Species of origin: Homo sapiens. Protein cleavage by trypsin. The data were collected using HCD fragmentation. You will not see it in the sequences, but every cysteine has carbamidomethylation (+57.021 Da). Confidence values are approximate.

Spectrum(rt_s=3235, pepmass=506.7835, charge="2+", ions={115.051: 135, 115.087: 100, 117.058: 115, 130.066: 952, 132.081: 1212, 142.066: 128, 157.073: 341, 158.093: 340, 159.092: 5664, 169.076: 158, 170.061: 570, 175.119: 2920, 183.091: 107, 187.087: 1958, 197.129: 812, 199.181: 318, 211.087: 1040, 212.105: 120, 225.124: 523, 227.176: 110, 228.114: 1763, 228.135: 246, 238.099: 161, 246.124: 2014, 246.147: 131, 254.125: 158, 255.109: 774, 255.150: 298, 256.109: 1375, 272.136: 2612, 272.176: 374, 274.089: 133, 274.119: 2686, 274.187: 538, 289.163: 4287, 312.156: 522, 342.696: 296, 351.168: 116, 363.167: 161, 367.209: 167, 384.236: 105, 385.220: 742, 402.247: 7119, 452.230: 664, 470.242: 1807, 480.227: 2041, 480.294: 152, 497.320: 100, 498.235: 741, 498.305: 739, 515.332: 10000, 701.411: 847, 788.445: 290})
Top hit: [-17.0265]-QLSWLINR
P(correct): 99%
Runners-up: none found
Modified residues: cyclisation to pyroglutamate on the N-terminus; Calculated monoisotopic mass: 1011.5502 Da; Precursor error: +2.3 ppm; Bonds covered: 6 of 7; From protein: Lysine-specific demethylase 2B (KDM2B, Q8NHM5); Protein positions: 1140-1147
Fragment annotation:
175.12	y1
289.16	y2
402.25	y3
515.33	y4
701.41	y5
788.45	y6
225.12	b2
312.16	b3
498.24	b4
158.09	y1-NH3
272.14	y2-NH3
384.24	y3-H2O
385.22	y3-NH3
497.32	y4-H2O
498.31	y4-NH3
342.70	y5-NH3^2
480.23	b4-H2O
197.13	a2
470.24	a4
199.18	internal LI-CO
227.18	internal LI
228.14	internal IN
246.12	internal SW-CO
256.11	internal SW-H2O
274.12	internal SW
159.09	immonium W